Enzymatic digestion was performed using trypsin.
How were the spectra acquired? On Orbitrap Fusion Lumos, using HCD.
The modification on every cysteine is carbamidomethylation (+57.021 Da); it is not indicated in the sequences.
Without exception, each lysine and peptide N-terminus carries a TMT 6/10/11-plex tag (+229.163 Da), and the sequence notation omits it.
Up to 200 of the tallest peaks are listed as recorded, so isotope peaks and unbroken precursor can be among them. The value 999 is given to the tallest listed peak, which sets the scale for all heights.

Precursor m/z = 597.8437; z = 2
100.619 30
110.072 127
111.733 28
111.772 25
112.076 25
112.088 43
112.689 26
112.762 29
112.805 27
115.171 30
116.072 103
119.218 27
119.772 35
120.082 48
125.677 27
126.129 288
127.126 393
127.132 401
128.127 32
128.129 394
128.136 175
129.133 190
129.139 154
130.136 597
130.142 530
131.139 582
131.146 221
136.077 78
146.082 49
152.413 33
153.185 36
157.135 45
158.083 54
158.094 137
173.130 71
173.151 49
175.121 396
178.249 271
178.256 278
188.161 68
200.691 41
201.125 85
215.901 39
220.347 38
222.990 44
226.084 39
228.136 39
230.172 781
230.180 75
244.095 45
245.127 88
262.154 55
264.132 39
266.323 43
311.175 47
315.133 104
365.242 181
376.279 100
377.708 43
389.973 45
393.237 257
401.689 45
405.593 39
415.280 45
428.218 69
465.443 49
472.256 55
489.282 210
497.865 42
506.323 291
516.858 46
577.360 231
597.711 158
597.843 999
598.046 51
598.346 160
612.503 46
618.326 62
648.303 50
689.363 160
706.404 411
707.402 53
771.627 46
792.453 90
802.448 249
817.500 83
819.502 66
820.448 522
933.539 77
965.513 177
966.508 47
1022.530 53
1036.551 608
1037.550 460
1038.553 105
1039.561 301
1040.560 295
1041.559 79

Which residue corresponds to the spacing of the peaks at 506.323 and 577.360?
The residue matching the gap of 71.037 is alanine (A), residue mass 71.037.

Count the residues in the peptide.
Number of residues: 8.

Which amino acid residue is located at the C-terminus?
It is arginine (R).

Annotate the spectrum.
mz,ion
175.121,y1 +R
262.154,y2 +S
489.282,y4 +NI
618.326,y5 +E
689.363,y6 +A
802.448,y7 +I
393.237,b1 +Y
506.323,b2 +I
577.360,b3 +A
706.404,b4 +E
820.448,b5 +N
933.539,b6 +I
158.094,y1-NH3
245.127,y2-NH3
472.256,y4-NH3
365.242,a1
792.453,a5
597.843,parent++
173.130,internal IS-CO
201.125,internal IS
226.084,internal EN-H2O
228.136,internal NI
244.095,internal EN
315.133,internal AEN
428.218,internal IAEN
112.088,imm. R-NH3
136.077,imm. Y
230.172,whole tag
126.129,reporter ion
127.126,reporter ion
127.132,reporter ion
128.127,reporter ion
128.129,reporter ion
128.136,reporter ion
129.133,reporter ion
129.139,reporter ion
130.136,reporter ion
130.142,reporter ion
131.139,reporter ion
131.146,reporter ion
598.346,parent++ isotope
707.402,b4 isotope

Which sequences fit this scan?
YIAENISR - almost certain, 99%

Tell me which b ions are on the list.
b1, b2, b3, b4, b5 and b6.

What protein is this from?
Probable butyrate:acetyl-CoA coenzyme A-transferase (Dhaf_4529, B8FWN2), residues 110 to 117.